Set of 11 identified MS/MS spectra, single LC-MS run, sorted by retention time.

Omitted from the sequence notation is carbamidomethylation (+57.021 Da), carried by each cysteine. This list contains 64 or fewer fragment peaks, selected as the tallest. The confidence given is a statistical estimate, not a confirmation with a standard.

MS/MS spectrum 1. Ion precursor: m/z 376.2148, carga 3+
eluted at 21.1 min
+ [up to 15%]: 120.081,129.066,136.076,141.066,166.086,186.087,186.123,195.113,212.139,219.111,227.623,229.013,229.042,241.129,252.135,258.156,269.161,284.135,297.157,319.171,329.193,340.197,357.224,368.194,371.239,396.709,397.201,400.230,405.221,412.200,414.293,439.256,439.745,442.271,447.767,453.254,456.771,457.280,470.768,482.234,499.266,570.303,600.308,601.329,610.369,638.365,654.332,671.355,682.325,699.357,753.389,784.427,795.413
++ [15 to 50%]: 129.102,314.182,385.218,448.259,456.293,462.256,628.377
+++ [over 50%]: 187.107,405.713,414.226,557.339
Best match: KGQANATRIPA
ID confidence: almost certain
Other contenders: none close
Modified residues: none; Monoisotopic mass: 1125.6255 Da; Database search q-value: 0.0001; Neutral mass: 1125.623 Da; Order not fixed by the main ion series: K1-G2, P10-A11
Peak identities: {"b8-NH3^2+": 405.71, "y2": 187.11, "b8^2+": 414.23, "y5": 557.34, "y6": 628.38, "y4": 456.29, "b9-NH3^2+": 462.26, "b3": 314.18, "b4": 385.22, "b5-NH3": 482.23, "b8-H2O^2+": 405.22, "b3-NH3": 297.16, "b4-NH3": 368.19, "b9^2+": 470.77, "b5": 499.27, "b5-H2O^2+": 241.13, "y6-H2O": 610.37, "internal GQ": 186.09, "internal TRI": 371.24, "b6": 570.30, "internal TR": 258.16, "internal ATR": 329.19, "b2": 186.12, "a4": 357.22}

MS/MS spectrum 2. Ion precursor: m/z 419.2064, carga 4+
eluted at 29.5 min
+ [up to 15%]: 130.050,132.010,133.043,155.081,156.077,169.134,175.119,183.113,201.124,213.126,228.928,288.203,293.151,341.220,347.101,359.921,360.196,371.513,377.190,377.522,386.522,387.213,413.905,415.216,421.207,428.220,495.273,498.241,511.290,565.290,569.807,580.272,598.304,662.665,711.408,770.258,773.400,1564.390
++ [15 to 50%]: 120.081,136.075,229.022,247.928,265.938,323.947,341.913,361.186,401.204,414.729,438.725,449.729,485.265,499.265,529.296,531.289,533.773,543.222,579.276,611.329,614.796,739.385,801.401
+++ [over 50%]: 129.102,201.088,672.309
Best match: KRYESHPVCADLQA
ID confidence: highly likely
Other contenders: none close
Modified residues: only the fixed ones; Monoisotopic mass: 1672.7991 Da; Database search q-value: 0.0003; Neutral mass: 1672.796 Da; Order not fixed by the main ion series: K1-H6, L12-A14
Peak identities: {"b11^2+": 672.31, "y2-NH3": 201.09, "b9^2+": 579.28, "b6": 801.40, "b8^2+": 499.27, "b10^2+": 614.80, "b6^2+": 401.20, "imm(Y)": 136.08, "internal PVCAD": 543.22, "b7^2+": 449.73, "internal CAD": 347.10, "imm(C(cam))": 133.04, "b9^3+": 386.52, "y4-H2O": 428.22, "a6": 773.40}

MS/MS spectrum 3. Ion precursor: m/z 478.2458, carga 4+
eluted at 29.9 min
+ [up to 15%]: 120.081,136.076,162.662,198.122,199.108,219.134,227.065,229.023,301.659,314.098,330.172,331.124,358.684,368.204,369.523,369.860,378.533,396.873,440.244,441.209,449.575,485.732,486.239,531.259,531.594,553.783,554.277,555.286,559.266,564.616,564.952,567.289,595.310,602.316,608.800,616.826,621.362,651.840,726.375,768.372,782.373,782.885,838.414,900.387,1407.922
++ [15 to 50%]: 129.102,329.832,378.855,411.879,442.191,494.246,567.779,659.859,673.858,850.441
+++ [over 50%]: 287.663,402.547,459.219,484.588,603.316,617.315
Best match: KSQDPRNPHNDRFVLS
ID confidence: highly likely
Other contenders: none close
Modified residues: none; Monoisotopic mass: 1908.9555 Da; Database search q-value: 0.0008; Neutral mass: 1908.954 Da; Order not fixed by the main ion series: K1-D4, P5-P8, N10-D11, R12-F13
Peak identities: {"b4": 459.22, "y12^3+": 484.59, "y7": 850.44, "b4-NH3": 442.19, "y8^2+": 494.25, "y8^3+": 329.83, "internal PRN": 368.20, "b4-H2O": 441.21, "y12^2+": 726.38, "internal SQD": 331.12, "b15^3+": 602.32, "imm(F)": 120.08, "b2-NH3": 199.11, "b14^3+ iso1": 564.95, "b13^3+": 531.59, "y2": 219.13, "b2-H2O": 198.12, "b14^3+": 564.62, "y5": 621.36, "y8-NH3^2+": 485.73}

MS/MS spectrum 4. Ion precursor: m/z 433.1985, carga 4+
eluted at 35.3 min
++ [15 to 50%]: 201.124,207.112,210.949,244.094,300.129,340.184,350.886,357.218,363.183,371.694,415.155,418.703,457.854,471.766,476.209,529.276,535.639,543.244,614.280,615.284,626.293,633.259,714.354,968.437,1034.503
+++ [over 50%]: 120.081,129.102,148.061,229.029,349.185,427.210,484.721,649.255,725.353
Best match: KGHTDSVQDISFDHSG
ID confidence: highly likely
Other contenders: none close
Modified residues: none; Monoisotopic mass: 1728.7703 Da; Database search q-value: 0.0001; Neutral mass: 1728.765 Da; Order not fixed by the main ion series: K1-S6, S11-F12, H14-G16
Peak identities: {"b9^2+": 484.72, "b7": 725.35, "y6": 649.26, "imm(F)": 120.08, "b8^2+": 427.21, "b9": 968.44, "b6": 626.29, "y3": 300.13, "y4": 415.16, "b9-NH3^2+": 476.21, "b7^2+": 363.18, "internal IS": 201.12, "internal QD": 244.09}

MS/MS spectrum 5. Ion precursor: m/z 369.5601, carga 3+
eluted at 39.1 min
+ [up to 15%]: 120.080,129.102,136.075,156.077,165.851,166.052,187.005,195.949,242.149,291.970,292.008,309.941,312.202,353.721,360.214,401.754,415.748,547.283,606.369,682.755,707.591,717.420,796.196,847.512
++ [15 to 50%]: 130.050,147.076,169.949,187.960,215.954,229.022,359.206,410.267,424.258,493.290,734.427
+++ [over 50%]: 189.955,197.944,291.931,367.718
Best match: KVQHIQLLQ
ID confidence: almost certain
Other contenders: none close
Modified residues: none; Monoisotopic mass: 1105.6608 Da; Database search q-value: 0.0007; Neutral mass: 1105.658 Da; Order not fixed by the main ion series: K1-H4
Peak identities: {"b6^2+": 367.72, "y1-NH3": 130.05, "b7^2+": 424.26, "b6-NH3^2+": 359.21, "y1": 147.08, "b6": 734.43, "b4": 493.29, "b5": 606.37, "y2-H2O": 242.15, "b7": 847.51, "b7-NH3^2+": 415.75}

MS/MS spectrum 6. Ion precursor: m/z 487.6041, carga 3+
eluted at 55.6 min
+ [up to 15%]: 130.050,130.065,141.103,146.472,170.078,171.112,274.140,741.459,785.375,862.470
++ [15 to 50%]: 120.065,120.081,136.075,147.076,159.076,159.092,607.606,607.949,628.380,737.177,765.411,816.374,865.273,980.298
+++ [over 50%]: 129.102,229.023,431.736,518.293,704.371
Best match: KKVSQWWERLT
ID confidence: highly likely
Other contenders: none close
Modified residues: none; Monoisotopic mass: 1459.7936 Da; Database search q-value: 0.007; Neutral mass: 1459.790 Da; Order not fixed by the main ion series: V3-W6, E8-L10
Peak identities: {"b2^2+": 129.10, "y5": 704.37, "y4": 518.29, "imm(W)": 159.09, "y1": 120.07}

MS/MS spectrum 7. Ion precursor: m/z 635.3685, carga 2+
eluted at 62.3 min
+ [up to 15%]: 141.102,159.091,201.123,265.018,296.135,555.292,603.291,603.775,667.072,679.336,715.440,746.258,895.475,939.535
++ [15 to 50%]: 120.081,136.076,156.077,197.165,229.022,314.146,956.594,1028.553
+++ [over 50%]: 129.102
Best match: KIVNFLLQHSA
ID confidence: highly likely
Other contenders: none close
Modified residues: none; Monoisotopic mass: 1268.7241 Da; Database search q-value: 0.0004; Neutral mass: 1268.722 Da; Order not fixed by the main ion series: K1-I2, V3-L6, L7-Q8, H9-A11
Peak identities: {"imm(F)": 120.08, "y3": 314.15, "y9": 1028.55, "b8": 956.59, "y3-H2O": 296.14, "y5": 555.29}

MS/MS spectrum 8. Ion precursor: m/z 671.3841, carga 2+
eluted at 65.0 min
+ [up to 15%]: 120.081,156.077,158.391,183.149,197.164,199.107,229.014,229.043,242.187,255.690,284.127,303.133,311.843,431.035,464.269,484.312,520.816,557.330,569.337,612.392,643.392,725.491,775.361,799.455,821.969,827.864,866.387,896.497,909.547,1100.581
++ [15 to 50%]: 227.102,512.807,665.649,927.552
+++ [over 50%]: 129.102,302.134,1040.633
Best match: KIEIKLSDIPEG
ID confidence: almost certain
Other contenders: none close
Modified residues: none; Monoisotopic mass: 1340.7551 Da; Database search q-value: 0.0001; Neutral mass: 1340.754 Da; Order not fixed by the main ion series: K1-I2, E3-I4, K5-L6, S7-D8, P10-G12
Peak identities: {"y3": 302.13, "b9": 1040.63, "internal PE": 227.10, "b8": 927.55, "b4": 484.31, "internal PE-CO": 199.11, "b9^2+": 520.82, "b8-H2O": 909.55, "y10": 1100.58, "b6": 725.49, "y3-H2O": 284.13, "b2": 242.19}

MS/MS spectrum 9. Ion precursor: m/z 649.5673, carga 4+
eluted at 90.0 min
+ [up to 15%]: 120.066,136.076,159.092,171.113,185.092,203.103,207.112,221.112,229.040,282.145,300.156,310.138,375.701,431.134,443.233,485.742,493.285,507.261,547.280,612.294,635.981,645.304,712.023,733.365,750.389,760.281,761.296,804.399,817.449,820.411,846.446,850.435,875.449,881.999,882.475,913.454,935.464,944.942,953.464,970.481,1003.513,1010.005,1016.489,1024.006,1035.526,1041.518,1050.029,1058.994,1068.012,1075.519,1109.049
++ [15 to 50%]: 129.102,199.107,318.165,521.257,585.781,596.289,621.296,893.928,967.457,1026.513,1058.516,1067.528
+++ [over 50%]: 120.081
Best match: KELEFLGWYTTGGPPDPSDIHVH
ID confidence: highly likely
Other contenders: none close
Modified residues: none; Monoisotopic mass: 2594.2442 Da; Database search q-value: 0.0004; Neutral mass: 2594.240 Da; Order not fixed by the main ion series: K1-G7, Y9-G12, G13-P14, P15-D16, S18-H23
Peak identities: {"imm(F)": 120.08, "y11^2+": 585.78, "imm(Y)": 136.08, "y7": 804.40, "b13-NH3^2+": 733.37, "b8": 1003.51, "imm(W)": 159.09, "y9": 1016.49, "b17^2+": 944.94, "b7": 817.45, "internal PPD": 310.14, "precursor-NH3^4+": 645.30}

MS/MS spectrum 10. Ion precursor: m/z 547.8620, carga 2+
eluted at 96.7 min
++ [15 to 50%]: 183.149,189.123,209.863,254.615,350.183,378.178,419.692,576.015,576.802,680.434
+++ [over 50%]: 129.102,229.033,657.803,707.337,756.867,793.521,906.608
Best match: KLLEPVLLLG
ID confidence: highly likely
Other contenders: none close
Modified residues: none; Monoisotopic mass: 1093.7111 Da; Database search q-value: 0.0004; Neutral mass: 1093.709 Da; Order not fixed by the main ion series: K1-V6, L9-G10
Peak identities: {"b7": 793.52, "b8": 906.61, "y2": 189.12, "b6": 680.43}

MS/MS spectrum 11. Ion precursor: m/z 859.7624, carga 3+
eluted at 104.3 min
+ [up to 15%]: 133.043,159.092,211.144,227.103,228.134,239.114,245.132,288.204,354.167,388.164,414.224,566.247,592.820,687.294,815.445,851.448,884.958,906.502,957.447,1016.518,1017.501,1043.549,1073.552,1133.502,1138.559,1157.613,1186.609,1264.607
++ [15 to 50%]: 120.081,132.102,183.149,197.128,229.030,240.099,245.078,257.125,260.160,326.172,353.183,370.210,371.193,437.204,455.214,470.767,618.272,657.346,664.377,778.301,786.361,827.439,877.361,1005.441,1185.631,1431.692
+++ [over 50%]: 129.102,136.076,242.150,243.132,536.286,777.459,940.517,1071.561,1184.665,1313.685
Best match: KHGLEVIYMIEPIDEYCVQQL
ID confidence: highly likely
Other contenders: none close
Modified residues: only the fixed ones; Monoisotopic mass: 2576.2655 Da; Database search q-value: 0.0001; Neutral mass: 2576.265 Da; Order not fixed by the main ion series: K1-V6, P12-Q19
Peak identities: {"b9": 1071.56, "b8": 940.52, "imm(Y)": 136.08, "b11": 1313.69, "y2-H2O": 242.15, "b7": 777.46, "y2-NH3": 243.13, "b9^2+": 536.29, "b10": 1184.67, "internal EPID": 455.21, "y2": 260.16, "b6": 664.38, "internal PID": 326.17, "internal PI-CO": 183.15, "y3-NH3": 371.19, "y3-H2O": 370.21, "b8^2+": 470.77, "b11^2+": 657.35, "internal PIDEY": 618.27, "internal PIDEYC": 778.30, "internal DE": 245.08, "internal QQ": 257.13, "y1": 132.10, "b10^2+": 592.82, "y10": 1264.61, "imm(C(cam))": 133.04, "internal CVQ": 388.16, "internal VQ": 228.13, "internal MI": 245.13, "internal PI": 211.14, "internal EP": 227.10}

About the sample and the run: Organism(s): Homo sapiens. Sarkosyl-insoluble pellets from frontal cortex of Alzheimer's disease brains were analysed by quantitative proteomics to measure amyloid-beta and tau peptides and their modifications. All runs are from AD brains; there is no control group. Experimental condition: material: frontal cortex; clinical group: Alzheimer's disease. Enzyme used for proteolysis: Lys-N. Instrument and fragmentation method: Orbitrap Eclipse, HCD.